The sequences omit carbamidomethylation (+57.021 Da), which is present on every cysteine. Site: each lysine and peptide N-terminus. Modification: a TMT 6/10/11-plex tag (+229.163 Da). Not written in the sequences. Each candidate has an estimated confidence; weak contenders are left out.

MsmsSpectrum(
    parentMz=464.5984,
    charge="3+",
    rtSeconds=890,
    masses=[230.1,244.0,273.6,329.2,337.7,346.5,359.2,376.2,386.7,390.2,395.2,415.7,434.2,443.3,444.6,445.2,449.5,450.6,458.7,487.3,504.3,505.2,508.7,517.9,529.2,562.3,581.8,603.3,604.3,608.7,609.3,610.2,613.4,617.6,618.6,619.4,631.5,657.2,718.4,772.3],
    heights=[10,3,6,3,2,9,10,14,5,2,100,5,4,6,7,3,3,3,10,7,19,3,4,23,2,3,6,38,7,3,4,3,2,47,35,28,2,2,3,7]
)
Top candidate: CRQDVQK
Probability correct: 99%
Modifications: only the fixed ones
Formula: C52[13C]8H104N16[15N]2O17S
Calculated mass: 1390.7757 Da
Error: -1.6 ppm
Bond coverage: 5 of 6
From protein: Protein kinase C and casein kinase substrate in neurons protein 1 (Pacsin1, Q61644)
Position in protein: 195-201
Organism: Mus musculus
Observed mass: 1390.773 Da
Stretches of unproven order: R2-Q3
Labelled peaks:
359.2	y1-NH3+
376.2	y1+
390.2	b1+
395.2	b4++
458.7	parent-H2O+++
487.3	y2-NH3+
504.3	y2+
505.2	y2+ iso1
508.7	b6++
603.3	y3+
604.3	y3+ iso1
718.4	y4+

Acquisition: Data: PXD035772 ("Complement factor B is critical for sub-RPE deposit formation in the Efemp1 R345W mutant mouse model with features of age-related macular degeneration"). organism=Mus musculus. Enzyme: trypsin. The fragmentation method was CID, and the measurements were made on Orbitrap Fusion Lumos. Fragment masses are of low resolution, good to about 0.5 m/z.